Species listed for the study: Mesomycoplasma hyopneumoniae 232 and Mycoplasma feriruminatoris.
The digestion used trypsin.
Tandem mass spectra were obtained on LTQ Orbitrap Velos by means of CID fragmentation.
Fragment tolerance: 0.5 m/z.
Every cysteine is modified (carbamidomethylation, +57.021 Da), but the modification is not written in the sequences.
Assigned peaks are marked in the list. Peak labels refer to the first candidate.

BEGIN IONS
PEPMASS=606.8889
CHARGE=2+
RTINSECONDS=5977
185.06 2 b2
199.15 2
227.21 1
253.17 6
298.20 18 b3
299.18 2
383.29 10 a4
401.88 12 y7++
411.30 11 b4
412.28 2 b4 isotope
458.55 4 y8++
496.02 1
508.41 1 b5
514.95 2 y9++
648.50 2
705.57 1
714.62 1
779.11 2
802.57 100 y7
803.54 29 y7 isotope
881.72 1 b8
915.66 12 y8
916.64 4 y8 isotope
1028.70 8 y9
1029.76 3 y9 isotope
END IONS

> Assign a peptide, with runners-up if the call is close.
#1 LAIIPLFIGQK (high)